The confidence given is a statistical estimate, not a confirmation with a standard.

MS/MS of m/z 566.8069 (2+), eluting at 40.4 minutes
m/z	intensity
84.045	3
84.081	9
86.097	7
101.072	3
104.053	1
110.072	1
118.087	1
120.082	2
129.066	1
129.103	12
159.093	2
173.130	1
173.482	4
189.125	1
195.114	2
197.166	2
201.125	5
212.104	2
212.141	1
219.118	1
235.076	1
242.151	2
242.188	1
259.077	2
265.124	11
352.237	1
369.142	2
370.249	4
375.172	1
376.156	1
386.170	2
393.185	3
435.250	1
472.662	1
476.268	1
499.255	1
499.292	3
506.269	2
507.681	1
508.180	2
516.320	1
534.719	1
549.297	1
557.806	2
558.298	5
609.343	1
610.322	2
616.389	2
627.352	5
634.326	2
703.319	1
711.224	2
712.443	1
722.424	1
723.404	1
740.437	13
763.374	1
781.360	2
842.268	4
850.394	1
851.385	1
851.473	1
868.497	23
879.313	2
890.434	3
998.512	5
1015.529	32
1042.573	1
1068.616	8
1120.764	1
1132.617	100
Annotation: 118.087 [y1], 265.124 [y2], 393.185 [y3], 506.269 [y4], 634.326 [y5], 763.374 [y6], 242.188 [b2], 370.249 [b3], 499.292 [b4], 627.352 [b5], 740.437 [b6], 868.497 [b7], 1015.529 [b8], 201.125 [y2-CH4SO], 375.172 [y3-H2O], 376.156 [y3-NH3], 352.237 [b3-H2O], 609.343 [b5-H2O], 610.322 [b5-NH3], 722.424 [b6-H2O], 723.404 [b6-NH3], 851.473 [b7-NH3], 998.512 [b8-NH3], 712.443 [a6], 557.806 [precursor-H2O 2+], 558.298 [precursor-NH3 2+], 1132.617 [precursor], 386.170 [int. QEQ], 499.255 [int. IQEQ], 84.045 [imm E-H2O], 84.081 [imm K-NH3], 86.097 [imm L/I], 101.072 [imm Q], 104.053 [imm M]
Rank 1: KIQEQLQM(ox)V
Reliability: almost certain, 99%
PTMs: oxidation on M8 | Chemical formula: C48H85N13O16S | Calculated monoisotopic mass: 1131.5958 Da | Error: +3.0 ppm | Matched intensity: 76% | Cleavages seen: 7 of 8 | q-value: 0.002 | Residues whose order the peaks leave open: K1-I2

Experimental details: organism=Homo sapiens. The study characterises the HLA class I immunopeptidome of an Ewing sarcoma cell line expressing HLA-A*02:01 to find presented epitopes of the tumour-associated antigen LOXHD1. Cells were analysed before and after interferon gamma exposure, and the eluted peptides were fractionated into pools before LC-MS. Recorded for this sample: run type: fraction series; strain: SK-N-MC expressing HLA-A*02:01; material: cells; health: Ewing sarcoma; treatment: untreated; extract: HLA class I peptides (bb7.2 immunoprecipitation); fraction: 8. No enzymatic digestion preceded the measurement of these peptides. Mass spectrometer used: Orbitrap Fusion.